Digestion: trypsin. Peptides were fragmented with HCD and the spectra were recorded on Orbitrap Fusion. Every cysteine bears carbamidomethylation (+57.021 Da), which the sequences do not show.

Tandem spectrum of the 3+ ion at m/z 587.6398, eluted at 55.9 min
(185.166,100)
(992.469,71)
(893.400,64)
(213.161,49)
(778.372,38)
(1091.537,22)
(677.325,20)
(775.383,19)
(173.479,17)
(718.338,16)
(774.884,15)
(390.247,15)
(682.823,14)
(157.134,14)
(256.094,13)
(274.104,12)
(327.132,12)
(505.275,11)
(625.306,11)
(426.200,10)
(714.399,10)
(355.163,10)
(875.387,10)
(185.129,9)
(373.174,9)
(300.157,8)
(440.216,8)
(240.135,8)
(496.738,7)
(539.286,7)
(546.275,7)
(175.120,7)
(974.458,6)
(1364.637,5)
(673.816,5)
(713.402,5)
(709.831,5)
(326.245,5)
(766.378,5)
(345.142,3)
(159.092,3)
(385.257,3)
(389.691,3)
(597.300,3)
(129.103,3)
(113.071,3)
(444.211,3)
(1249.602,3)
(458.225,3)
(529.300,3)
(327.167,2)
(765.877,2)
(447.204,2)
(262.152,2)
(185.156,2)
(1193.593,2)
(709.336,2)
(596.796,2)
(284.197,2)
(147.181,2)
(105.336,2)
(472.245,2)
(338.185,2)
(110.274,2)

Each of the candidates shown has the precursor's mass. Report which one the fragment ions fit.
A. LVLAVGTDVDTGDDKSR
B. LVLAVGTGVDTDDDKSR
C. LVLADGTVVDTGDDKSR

Candidate C: LVLADGTVVDTGDDKSR. Counting the matched b and y ions gives 17 for A, 10 for B and 22 for C.

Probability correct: 99%
Peaks accounted for:
mz,ion
185.166,a2
992.469,y9
893.400,y8
213.161,b2
778.372,y7
1091.537,y10
677.325,y6
775.383,y15²⁺ M+1
718.338,y14²⁺
774.884,y15²⁺
390.247,y3
682.823,y13²⁺
157.134,int LA-CO
256.094,int DGT-H2O
274.104,int DGT
505.275,y4
625.306,y12²⁺
875.387,y8-H2O
185.129,int LA
373.174,int DGTV
300.157,int LAD
496.738,y9²⁺
546.275,y10²⁺
175.120,y1
974.458,y9-H2O
1364.637,y13
673.816,y13-H2O²⁺
709.831,y14-NH3²⁺
326.245,b3
345.142,int ADGT
389.691,y7²⁺
597.300,y11²⁺ M+1
1249.602,y12
765.877,y15-H2O²⁺
447.204,y8²⁺
262.152,y2
709.336,y14-H2O²⁺
596.796,y11²⁺
284.197,int VLA